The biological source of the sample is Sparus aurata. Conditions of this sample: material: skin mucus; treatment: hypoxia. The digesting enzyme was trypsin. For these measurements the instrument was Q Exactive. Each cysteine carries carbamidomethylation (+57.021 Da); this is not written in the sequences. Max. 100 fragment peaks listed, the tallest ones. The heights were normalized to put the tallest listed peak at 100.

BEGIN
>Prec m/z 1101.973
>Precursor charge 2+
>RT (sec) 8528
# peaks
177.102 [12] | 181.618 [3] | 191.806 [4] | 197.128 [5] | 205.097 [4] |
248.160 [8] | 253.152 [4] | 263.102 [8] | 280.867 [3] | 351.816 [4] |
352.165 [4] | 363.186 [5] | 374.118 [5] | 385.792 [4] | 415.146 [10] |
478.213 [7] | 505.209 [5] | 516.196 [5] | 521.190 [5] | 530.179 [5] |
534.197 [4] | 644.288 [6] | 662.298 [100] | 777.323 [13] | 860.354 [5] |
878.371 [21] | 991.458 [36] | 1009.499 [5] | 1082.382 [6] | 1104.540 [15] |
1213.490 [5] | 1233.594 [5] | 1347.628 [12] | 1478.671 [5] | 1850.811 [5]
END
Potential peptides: {"GFFDEEMNEILTDPSDDTK": "very strong"}
Modified residues: none
Calculated monoisotopic mass: 2201.9311 Da
Cleavages seen: 13 of 18
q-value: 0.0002
Taxon: Sparus aurata
Neutral mass: 2201.931 Da
Order taken from the database: G1-F2, D4-E6, P14-S15, T18-K19
Assignments: 662.30 -> y6 | 991.46 -> y9 | 878.37 -> y8 | 1104.54 -> y10 | 777.32 -> y7 | 177.10 -> a2 | 1347.63 -> y12 | 415.15 -> int(DPSD) | 263.10 -> int(FD) | 248.16 -> y2 | 478.21 -> y4 | 644.29 -> y6-H2O | 1082.38 -> b9-NH3 | 521.19 -> int(FDEE) | 860.35 -> y8-H2O | 1478.67 -> y13 | 363.19 -> y3 | 374.12 -> int(DEE) | 1233.59 -> y11 | 516.20 -> int(PSDDT) | 205.10 -> b2 | 352.17 -> b3